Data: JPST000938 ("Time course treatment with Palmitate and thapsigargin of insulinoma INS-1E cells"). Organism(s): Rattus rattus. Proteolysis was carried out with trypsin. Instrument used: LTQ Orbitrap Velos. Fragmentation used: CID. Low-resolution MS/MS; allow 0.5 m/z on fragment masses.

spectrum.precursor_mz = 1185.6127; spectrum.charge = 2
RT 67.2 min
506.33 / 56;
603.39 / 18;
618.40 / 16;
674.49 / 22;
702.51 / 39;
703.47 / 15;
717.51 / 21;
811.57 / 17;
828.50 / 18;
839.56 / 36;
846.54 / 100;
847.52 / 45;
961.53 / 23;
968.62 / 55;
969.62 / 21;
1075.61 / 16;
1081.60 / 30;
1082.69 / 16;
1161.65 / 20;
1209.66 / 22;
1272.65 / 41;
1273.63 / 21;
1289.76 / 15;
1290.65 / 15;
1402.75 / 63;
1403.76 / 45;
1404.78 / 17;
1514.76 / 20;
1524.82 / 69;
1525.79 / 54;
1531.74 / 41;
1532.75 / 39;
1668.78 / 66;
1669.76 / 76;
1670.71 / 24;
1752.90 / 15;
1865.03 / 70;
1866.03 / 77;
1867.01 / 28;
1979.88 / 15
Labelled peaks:
y5+: 618.40
y6+ +V: 717.51
y7+ +E: 846.54
y8+ +D: 961.53
y10+ +SL: 1161.65
y11+ +Q: 1289.76
y12+ +I: 1402.75
y13+ +E: 1531.74
y14+ +H: 1668.78
y16+ +PV: 1865.03
b2+ +[iTRAQ8plex]-SN: 506.33
b3+ +P: 603.39
b4+ +V: 702.51
b5+ +H: 839.56
b6+ +E: 968.62
b7+ +I: 1081.60
b8+ +Q: 1209.66
b11+ +SLD: 1524.82
b13+ +EV: 1752.90
y7-H2O+: 828.50
y13-NH3+: 1514.76
a4+: 674.49
a5+: 811.57
b4+ isotope: 703.47
y7+ isotope: 847.52
b6+ isotope: 969.62
b7+ isotope: 1082.69
y11+ isotope: 1290.65
y12+ isotope: 1403.76
b11+ isotope: 1525.79
y13+ isotope: 1532.75
y14+ isotope: 1669.76
y16+ isotope: 1866.03
Putative peptide: [iTRAQ8plex]-SNPVHEIQSLDEVTNLDR (0.99)
Modified residues: an iTRAQ 8-plex tag on the N-terminus
Formula: C93[13C]7H164N29[15N]O36
Precursor error: -0.9 ppm
Backbone bonds with an ion: 11 of 17
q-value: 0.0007
Measured neutral mass: 2369.211 Da